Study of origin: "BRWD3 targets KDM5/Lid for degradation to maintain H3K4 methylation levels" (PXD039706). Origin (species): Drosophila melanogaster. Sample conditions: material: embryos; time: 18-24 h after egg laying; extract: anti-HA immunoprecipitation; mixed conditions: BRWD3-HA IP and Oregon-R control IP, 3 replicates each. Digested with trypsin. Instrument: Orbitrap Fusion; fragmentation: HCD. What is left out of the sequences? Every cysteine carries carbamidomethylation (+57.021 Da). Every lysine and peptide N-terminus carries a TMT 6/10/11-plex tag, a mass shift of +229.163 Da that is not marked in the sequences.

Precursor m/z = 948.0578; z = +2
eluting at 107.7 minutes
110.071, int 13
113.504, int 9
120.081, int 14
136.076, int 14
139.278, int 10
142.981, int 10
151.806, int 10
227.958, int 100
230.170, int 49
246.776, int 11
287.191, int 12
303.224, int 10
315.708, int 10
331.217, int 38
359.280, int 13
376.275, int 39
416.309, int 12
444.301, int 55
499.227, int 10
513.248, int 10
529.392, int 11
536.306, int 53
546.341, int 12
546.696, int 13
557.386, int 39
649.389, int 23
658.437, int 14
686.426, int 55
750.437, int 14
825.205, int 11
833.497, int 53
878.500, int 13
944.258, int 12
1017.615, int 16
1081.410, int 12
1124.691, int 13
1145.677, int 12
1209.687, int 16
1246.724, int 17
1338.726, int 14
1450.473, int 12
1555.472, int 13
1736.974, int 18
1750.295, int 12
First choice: TLIEFIAQTICK
Assignment confidence: confident, 99%
Error: +0.4 ppm; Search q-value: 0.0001; Protein: Cytosol aminopeptidase (S-Lap1, Q9VSM6); Protein positions: 536-547; Species: Drosophila melanogaster; Order not shown by the fragments: I6-A7
Explained peaks:
| m/z | ion |
|---|---|
| 376.275 | y1+ +K |
| 536.306 | y2+ +C |
| 649.389 | y3+ +I |
| 750.437 | y4+ +T |
| 878.500 | y5+ +Q |
| 1209.687 | y8+ +FIA |
| 1338.726 | y9+ +E |
| 331.217 | b1+ +T |
| 444.301 | b2+ +L |
| 557.386 | b3+ +I |
| 686.426 | b4+ +E |
| 833.497 | b5+ +F |
| 1017.615 | b7+ +IA |
| 1145.677 | b8+ +Q |
| 1246.724 | b9+ +T |
| 303.224 | a1+ |
| 416.309 | a2+ |
| 529.392 | a3+ |
| 658.437 | a4+ |
| 120.081 | immonium F |
| 230.170 | intact tag |